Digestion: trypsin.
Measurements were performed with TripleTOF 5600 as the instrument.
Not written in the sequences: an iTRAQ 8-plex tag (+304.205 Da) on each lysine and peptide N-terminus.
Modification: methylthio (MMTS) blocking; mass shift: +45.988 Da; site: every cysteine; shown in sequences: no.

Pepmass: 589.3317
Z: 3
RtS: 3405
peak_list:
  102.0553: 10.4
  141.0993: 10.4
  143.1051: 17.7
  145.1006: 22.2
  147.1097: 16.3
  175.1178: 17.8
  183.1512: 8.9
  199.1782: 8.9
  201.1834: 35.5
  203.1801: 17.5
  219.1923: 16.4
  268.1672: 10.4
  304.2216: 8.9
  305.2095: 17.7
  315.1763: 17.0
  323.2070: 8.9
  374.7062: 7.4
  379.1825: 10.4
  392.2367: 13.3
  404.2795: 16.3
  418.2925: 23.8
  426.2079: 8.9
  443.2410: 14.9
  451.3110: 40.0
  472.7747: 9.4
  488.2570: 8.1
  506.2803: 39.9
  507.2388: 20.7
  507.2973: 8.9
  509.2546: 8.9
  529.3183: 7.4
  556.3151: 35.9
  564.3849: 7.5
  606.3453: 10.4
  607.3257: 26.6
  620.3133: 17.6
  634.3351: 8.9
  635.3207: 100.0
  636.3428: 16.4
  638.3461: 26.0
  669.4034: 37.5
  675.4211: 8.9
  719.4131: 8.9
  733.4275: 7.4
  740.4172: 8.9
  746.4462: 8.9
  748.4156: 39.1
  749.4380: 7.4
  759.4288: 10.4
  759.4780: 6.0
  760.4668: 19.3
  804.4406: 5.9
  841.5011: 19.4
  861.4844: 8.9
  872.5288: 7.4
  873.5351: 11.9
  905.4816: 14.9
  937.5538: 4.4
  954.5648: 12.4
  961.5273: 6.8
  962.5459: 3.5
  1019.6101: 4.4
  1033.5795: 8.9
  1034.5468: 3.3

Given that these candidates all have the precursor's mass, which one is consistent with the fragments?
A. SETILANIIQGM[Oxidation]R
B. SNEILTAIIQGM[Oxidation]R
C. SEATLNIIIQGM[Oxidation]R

SNEILTAIIQGM[Oxidation]R, candidate B. Per candidate, the matched b and y ions number 5 for A, 12 for B and 5 for C.

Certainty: very high
Annotated peaks:
imm E	102.06
y1	175.12
intact tag	305.21
y3-64	315.18
y3	379.18
b2	506.28
y4	507.24
y5-64	556.32
a3	607.33
y5	620.31
b3	635.32
y6-64	669.40
b4	748.42
y7	804.44
b5	861.48
y8	905.48
y9-64	954.56
b6	962.55
b7	1033.58